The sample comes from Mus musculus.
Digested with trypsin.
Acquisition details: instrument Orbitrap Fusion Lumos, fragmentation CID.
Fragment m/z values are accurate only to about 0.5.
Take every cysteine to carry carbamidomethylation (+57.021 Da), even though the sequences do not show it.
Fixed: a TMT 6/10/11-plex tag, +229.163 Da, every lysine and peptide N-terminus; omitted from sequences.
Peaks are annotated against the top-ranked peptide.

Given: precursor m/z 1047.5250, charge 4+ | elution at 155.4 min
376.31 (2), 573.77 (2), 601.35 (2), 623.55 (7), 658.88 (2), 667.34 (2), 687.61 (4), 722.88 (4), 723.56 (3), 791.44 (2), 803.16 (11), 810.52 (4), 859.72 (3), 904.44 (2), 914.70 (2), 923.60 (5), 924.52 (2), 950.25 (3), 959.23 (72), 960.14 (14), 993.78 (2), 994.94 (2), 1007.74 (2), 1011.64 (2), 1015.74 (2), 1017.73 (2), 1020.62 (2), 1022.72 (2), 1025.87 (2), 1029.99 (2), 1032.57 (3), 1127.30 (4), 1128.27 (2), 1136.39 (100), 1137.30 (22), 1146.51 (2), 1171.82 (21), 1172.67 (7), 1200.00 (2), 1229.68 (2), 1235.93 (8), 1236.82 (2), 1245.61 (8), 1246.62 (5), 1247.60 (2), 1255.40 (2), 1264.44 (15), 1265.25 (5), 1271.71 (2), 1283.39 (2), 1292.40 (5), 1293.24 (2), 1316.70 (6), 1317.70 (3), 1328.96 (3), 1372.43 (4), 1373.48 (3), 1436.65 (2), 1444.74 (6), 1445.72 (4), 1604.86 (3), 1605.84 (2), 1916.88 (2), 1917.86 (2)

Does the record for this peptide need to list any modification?
Yes. What should be reported: oxidation on M35.

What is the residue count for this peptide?
Residue count: 37.

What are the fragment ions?
376.31 = y1 +K, 723.56 = y4 +EM(+15.99)A, 810.52 = y5 +S, 923.60 = y6 +L, 1604.86 = y13, 803.16 = y13²⁺, 1136.39 = y20²⁺, 1171.82 = y21²⁺ +A, 1264.44 = y23²⁺ +GQ, 1328.96 = y24²⁺ +E, 1372.43 = y25²⁺ +S, 791.44 = b5, 904.44 = b6 +L, 1032.57 = b7 +Q, 1245.61 = b9 +NV, 1316.70 = b10 +A, 658.88 = b10²⁺, 1444.74 = b12 +GA, 722.88 = b12²⁺, 959.23 = b17²⁺, 1292.40 = b24²⁺, 1127.30 = y20-H2O²⁺, 924.52 = y6 13C, 1246.62 = b9 13C, 1317.70 = b10 13C, 1445.72 = b12 13C, 1605.84 = y13 13C

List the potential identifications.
{"DTTEDLQNVAGASEGQAPGEQAALPAGQTQVLSEM(+15.99)AK": 0.99}